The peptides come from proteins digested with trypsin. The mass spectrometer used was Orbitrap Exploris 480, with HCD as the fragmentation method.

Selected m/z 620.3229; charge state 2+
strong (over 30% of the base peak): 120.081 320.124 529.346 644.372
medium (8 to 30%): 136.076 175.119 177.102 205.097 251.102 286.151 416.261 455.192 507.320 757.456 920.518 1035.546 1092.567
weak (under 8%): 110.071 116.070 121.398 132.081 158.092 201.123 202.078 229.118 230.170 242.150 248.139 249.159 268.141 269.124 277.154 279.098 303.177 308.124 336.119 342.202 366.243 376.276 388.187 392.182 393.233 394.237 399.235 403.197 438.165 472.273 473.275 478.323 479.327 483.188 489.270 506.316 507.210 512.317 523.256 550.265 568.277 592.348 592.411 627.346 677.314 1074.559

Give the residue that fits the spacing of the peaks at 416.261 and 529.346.
Spacing 113.085 -> leucine or isoleucine (L/I), residue mass 113.084.

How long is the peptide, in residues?
10 residues long.

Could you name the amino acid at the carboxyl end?
Arginine (R)

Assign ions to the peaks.
ion	m/z
y1	175.119
y2	303.177
y3	416.261
y4	529.346
y5	644.372
y6	757.456
y7	920.518
y8	1035.546
y9	1092.567
b2	205.097
b3	320.124
b4	483.188
y1-NH3	158.092
y2-NH3	286.151
y3-NH3	399.235
y4-NH3	512.317
y5-NH3	627.346
y9-H2O	1074.559
a2	177.102
a4	455.192
int. ID-CO	201.123
int. ID	229.118
int. IQ	242.150
int. YI-CO	249.159
int. DY-CO	251.102
int. YI	277.154
int. DY	279.098
int. GDY	336.119
int. IDL	342.202
int. DYI	392.182
int. DYID	507.210
immonium F	120.081
immonium Y	136.076

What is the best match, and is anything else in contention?
FGDYIDLIQR, probability 99%

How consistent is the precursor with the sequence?
The calculated m/z comes out at 620.3220, for an error of +1.4 ppm.

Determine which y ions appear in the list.
y1, y2, y3, y4, y5, y6, y7, y8 and y9.

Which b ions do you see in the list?
b2, b3 and b4.